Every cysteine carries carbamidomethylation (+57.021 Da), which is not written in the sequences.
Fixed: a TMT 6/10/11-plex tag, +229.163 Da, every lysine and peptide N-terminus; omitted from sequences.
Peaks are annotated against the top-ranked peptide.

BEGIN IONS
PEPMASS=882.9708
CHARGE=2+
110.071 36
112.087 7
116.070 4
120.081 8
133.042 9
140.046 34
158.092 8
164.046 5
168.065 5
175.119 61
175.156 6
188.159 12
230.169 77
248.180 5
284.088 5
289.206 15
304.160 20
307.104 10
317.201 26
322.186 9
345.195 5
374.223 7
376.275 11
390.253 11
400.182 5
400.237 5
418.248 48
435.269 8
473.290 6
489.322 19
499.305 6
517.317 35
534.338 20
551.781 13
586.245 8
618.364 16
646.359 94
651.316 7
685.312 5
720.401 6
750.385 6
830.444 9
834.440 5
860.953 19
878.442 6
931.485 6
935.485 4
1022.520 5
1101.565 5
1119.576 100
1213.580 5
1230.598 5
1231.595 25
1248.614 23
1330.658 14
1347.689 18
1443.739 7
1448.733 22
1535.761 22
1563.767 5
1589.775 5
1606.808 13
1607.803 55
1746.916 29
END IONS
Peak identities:
- 175.119: y1 +R
- 322.186: y2 +F
- 435.269: y3 +I
- 534.338: y4 +V
- 720.401: y6 +GE
- 834.440: y7 +N
- 935.485: y8 +T
- 1022.520: y9 +S
- 1119.576: y10 +P
- 1248.614: y11 +E
- 1347.689: y12 +V
- 1448.733: y13 +T
- 317.201: b1 +S
- 418.248: b2 +T
- 517.317: b3 +V
- 646.359: b4 +E
- 830.444: b6 +PS
- 931.485: b7 +T
- 1231.595: b10 +NGE
- 1330.658: b11 +V
- 1443.739: b12 +I
- 158.092: y1-17
- 1101.565: y10-18
- 551.781: y10-17^2+
- 1230.598: y11-18
- 400.237: b2-18
- 499.305: b3-18
- 1213.580: b10-18
- 289.206: a1
- 390.253: a2
- 489.322: a3
- 618.364: a4
- 400.182: int PSTN
- 586.245: int PSTNGE
- 112.087: immonium R-17
- 120.081: immonium F
- 230.169: intact tag
Possible identities:
1. STVEPSTNGEVIFR, high, 99%
Calculated mass: 1763.9257 Da
Intensity explained: 68%
Backbone bonds with an ion: 12 of 13
Protein's organism: Nematostella vectensis

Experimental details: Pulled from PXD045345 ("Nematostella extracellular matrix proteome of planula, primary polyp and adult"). organism=Nematostella vectensis. Conditions of this sample: material: decellularized mesoglea (extracellular matrix). Digestion protease: trypsin. MS/MS acquired on Q Exactive.